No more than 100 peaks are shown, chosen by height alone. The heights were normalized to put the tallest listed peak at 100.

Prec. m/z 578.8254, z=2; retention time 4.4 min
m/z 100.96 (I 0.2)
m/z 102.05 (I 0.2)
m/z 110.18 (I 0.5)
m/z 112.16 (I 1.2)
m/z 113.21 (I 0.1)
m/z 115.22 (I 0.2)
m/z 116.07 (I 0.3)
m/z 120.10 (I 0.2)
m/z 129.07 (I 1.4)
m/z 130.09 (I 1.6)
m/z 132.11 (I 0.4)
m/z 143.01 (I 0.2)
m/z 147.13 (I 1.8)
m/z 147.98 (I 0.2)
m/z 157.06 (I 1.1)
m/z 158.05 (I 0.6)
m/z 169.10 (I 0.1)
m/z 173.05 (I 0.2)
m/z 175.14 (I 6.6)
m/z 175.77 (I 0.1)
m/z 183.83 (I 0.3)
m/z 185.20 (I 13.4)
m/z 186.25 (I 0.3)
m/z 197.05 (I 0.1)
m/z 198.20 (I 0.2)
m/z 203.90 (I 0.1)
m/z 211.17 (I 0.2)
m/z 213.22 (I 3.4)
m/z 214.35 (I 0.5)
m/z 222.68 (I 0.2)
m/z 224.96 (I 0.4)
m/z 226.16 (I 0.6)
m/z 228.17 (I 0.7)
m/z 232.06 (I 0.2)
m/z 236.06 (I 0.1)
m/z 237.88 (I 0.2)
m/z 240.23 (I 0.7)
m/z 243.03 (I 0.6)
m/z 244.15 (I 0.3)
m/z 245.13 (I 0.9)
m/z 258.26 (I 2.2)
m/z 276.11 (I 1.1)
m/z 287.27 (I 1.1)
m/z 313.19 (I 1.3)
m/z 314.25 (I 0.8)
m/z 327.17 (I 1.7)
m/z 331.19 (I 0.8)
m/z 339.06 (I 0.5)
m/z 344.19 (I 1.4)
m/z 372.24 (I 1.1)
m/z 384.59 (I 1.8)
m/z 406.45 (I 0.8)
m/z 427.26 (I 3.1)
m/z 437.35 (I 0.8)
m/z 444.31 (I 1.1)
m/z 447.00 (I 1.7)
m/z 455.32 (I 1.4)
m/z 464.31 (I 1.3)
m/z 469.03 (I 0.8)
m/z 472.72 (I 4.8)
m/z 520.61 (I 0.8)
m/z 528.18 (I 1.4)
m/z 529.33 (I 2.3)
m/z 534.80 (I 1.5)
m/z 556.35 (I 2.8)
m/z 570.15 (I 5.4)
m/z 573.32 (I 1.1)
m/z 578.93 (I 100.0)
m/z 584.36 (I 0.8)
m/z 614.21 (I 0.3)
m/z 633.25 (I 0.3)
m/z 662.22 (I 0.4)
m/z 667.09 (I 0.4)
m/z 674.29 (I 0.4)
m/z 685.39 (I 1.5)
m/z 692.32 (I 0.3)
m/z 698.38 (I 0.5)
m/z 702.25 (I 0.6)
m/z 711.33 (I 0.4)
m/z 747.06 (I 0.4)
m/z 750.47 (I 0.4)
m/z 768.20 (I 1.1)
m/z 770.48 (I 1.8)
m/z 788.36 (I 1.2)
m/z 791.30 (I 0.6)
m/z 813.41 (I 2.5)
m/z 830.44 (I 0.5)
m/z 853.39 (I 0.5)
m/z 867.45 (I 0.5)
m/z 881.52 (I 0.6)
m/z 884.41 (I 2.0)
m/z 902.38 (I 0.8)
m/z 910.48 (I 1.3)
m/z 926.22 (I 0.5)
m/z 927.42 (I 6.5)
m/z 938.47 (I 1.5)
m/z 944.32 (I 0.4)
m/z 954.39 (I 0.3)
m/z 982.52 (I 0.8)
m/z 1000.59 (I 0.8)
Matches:
#1 VINQEELRR	99%
Calculated monoisotopic mass: 1155.6360 Da
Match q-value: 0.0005
Stretches of unproven order: none
Marked peaks: y1-H2O = 157.06 | y1 = 175.14 | a2 = 185.20 | b2 = 213.22 | y4^2 = 287.27 | y2-H2O = 313.19 | b3 = 327.17 | y2 = 331.19 | b4-H2O = 437.35 | y3 = 444.31 | b4 = 455.32 | y7^2 = 472.72 | y8^2 = 529.33 | precursor-H2O^2 = 570.15 | y4 = 573.32 | b5 = 584.36 | y6-NH3 = 813.41 | y6 = 830.44 | y7-NH3 = 927.42 | b8 = 982.52

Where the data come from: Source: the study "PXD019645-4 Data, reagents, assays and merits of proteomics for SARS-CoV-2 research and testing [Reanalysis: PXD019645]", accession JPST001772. Cleaved with trypsin. Measured on Orbitrap Fusion Lumos. Expect fragment mass errors of up to 0.5 m/z.